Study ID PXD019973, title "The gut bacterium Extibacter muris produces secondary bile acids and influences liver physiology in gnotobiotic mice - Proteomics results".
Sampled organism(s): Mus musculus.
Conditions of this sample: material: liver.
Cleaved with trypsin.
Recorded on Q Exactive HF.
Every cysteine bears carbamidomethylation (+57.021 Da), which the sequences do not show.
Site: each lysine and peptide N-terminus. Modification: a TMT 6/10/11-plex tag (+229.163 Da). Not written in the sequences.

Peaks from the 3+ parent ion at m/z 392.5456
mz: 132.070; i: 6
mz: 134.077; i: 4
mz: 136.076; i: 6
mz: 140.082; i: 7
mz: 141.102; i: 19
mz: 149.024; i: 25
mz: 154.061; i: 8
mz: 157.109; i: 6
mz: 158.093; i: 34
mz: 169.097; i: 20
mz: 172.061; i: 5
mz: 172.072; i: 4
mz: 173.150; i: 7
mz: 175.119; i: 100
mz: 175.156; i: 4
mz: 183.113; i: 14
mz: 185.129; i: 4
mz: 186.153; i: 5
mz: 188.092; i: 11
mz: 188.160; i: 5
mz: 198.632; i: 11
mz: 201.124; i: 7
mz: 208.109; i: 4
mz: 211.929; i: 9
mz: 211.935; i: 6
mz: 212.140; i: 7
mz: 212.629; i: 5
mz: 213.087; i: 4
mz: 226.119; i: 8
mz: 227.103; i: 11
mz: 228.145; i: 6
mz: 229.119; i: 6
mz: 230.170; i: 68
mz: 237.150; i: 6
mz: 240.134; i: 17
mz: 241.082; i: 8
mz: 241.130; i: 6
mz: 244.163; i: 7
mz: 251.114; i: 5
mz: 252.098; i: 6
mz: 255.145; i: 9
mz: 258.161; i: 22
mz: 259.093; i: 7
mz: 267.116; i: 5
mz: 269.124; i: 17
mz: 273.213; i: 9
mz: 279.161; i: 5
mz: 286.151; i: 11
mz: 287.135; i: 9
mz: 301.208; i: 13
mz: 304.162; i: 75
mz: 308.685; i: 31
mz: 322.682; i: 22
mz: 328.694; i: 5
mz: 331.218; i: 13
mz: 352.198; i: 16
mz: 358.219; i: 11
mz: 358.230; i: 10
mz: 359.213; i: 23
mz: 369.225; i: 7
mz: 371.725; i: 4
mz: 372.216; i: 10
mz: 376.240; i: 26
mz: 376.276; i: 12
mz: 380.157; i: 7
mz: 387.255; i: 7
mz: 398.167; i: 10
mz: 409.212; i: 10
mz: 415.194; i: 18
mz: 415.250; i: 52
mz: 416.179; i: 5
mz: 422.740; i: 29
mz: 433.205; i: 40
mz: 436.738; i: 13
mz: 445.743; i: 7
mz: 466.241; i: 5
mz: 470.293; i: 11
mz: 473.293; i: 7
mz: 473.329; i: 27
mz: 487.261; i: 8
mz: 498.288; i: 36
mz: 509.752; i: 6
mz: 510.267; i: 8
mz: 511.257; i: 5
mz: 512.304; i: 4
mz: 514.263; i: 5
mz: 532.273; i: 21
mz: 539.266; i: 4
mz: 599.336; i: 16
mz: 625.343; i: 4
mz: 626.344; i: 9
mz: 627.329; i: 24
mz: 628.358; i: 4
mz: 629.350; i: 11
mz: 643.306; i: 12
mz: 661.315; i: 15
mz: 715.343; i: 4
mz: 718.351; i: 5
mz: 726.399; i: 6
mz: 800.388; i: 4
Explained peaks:
- y1 +R, 175.119
- y2 +E, 304.162
- y3 +E, 433.205
- y4 +V, 532.273
- y5 +E, 661.315
- y6++ +R, 409.212
- b1 +E, 359.213
- b2++ +R, 258.161
- b3++ +E, 322.682
- b4++ +V, 372.216
- b5++ +E, 436.738
- y1-H2O, 157.109
- y1-NH3, 158.093
- y2-H2O, 286.151
- y2-NH3, 287.135
- y3-H2O, 415.194
- y3-NH3, 416.179
- y4-H2O, 514.263
- y5-H2O, 643.306
- y6-NH3, 800.388
- b2-NH3, 498.288
- b3-H2O, 626.344
- b3-NH3, 627.329
- b4-NH3, 726.399
- a1, 331.218
- EV-CO internal, 201.124
- EV internal, 229.119
- EE-H2O internal, 241.082
- EE internal, 259.093
- tag ion, 230.170
Suggested sequence: EREVEER
Chance of being right: 99%
Other candidates: none
Modifications: only the fixed ones
Error: +0.4 ppm
Bond coverage: 6 of 6
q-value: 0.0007
From protein: Eukaryotic translation initiation factor 4B (Eif4b, Q8BGD9)
Position in protein: 373-379
Protein's organism: Mus musculus
Measured neutral mass: 1174.615 Da